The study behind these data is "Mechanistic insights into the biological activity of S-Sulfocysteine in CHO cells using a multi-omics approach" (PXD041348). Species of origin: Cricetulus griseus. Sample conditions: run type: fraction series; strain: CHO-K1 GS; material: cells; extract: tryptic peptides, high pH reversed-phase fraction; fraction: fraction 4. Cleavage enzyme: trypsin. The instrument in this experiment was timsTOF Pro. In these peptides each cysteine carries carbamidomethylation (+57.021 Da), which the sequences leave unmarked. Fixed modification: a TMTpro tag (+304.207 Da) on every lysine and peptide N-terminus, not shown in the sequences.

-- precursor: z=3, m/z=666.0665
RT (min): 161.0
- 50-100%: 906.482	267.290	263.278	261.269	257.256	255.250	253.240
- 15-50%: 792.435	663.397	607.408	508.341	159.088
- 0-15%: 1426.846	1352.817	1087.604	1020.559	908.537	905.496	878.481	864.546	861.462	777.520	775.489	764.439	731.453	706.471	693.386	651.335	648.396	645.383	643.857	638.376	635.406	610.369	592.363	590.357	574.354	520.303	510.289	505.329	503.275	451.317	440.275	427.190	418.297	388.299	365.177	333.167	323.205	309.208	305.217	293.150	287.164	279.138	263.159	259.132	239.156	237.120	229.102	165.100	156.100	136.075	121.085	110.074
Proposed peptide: ISSAENIISAVVGK, 0.99
Mods: only the fixed ones | Elemental formula: C76[13C]14H156N18[15N]4O27 | Calculated mass: 1995.1861 Da | Error: -4.2 ppm | Backbone bonds with an ion: 12 of 13 | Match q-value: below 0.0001 | Observed mass: 1995.178 Da
Peaks accounted for: 418.297 b1, 451.317 y1, 505.329 b2, 508.341 y2, 574.354 b3-H2O, 592.363 b3, 607.408 y3, 635.406 a4, 645.383 b4-H2O, 663.397 b4, 706.471 y4, 777.520 y5, 792.435 b5, 864.546 y6, 906.482 b6